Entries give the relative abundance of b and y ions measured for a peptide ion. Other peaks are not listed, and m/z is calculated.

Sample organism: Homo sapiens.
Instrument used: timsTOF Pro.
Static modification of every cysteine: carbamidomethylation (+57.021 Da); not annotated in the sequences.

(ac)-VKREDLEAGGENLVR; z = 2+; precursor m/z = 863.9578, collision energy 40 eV
{555.32, 57} b4
{670.35, 71} b5
{744.40, 41} y7
{783.44, 36} b6
{815.44, 20} y8
{944.48, 62} y9
{983.52, 75} b8
{1057.56, 100} y10
{1172.59, 18} y11
{1453.73, 90} b13

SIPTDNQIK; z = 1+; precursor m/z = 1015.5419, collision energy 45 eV
{502.30, 57} y4
{617.33, 61} y5
{628.29, 49} b6
{718.37, 96} y6
{756.35, 34} b7
{815.43, 100} y7
{869.44, 14} b8

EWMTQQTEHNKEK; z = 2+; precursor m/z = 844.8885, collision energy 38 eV
{276.16, 64} y2
{316.13, 76} b2
{404.25, 37} y3
{447.17, 100} b3
{518.29, 71} y4
{548.22, 66} b4
{655.35, 44} y5
{676.28, 14} b5
{784.39, 29} y6
{804.33, 41} b6
{885.44, 14} y7
{1013.50, 37} y8
{1034.42, 31} b8
{1242.61, 17} y10
{1373.65, 34} y11

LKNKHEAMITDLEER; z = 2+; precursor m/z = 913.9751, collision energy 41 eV
{242.19, 82} b2
{304.16, 48} y2
{356.23, 17} b3
{484.32, 42} b4
{546.29, 80} y4
{621.38, 38} b5
{661.32, 38} y5
{750.43, 48} b6
{762.36, 17} y6
{821.46, 17} b7
{875.45, 17} y7
{1006.49, 68} y8
{1077.52, 70} y9
{1206.57, 92} y10
{1281.66, 18} b11
{1343.63, 100} y11

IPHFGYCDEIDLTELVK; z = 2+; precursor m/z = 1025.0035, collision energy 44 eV
{246.18, 64} y2
{348.20, 100} b3
{359.27, 55} y3
{488.31, 16} y4
{495.27, 82} b4
{552.29, 76} b5
{589.36, 64} y5
{702.44, 42} y6
{715.36, 34} b6
{817.47, 16} y7
{875.39, 54} b7
{1059.59, 31} y9
{1334.65, 46} y11

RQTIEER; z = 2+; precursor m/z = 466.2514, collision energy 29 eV
{285.17, 34} b2
{304.16, 100} y2
{386.21, 84} b3
{433.20, 49} y3
{499.30, 75} b4
{546.29, 66} y4
{628.34, 58} b5
{647.34, 85} y5
{757.38, 37} b6
{775.39, 14} y6

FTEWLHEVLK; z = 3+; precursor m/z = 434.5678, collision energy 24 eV
{249.12, 58} b2
{260.20, 25} y2
{313.19, 48} y5^2
{359.27, 24} y3
{369.73, 50} y6^2
{378.17, 32} b3
{462.77, 35} y7^2
{488.31, 45} y4
{577.81, 24} y9^2
{625.37, 100} y5
{738.45, 94} y6
{924.53, 34} y7
{943.43, 23} b7

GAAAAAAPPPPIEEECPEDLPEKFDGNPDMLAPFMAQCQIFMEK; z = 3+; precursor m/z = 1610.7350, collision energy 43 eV
{342.18, 42} b5
{413.21, 94} b6
{484.25, 97} b7
{581.30, 100} b8
{1114.59, 74} b13
{1302.10, 66} b25^2
{1615.74, 35} b31^2

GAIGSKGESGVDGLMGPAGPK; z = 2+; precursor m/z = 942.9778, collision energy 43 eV
{526.30, 34} y6
{571.32, 32} b7
{770.42, 16} y8
{942.47, 51} y10
{943.48, 100} b11
{1058.51, 26} b12
{1115.53, 7} b13

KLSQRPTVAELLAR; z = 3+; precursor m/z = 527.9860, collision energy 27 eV
{242.19, 74} b2
{472.32, 21} y4
{485.29, 38} y9^2
{563.34, 54} y10^2
{612.36, 52} b11^2
{627.37, 44} y11^2
{670.89, 100} y12^2
{672.40, 75} y6
{727.43, 88} y13^2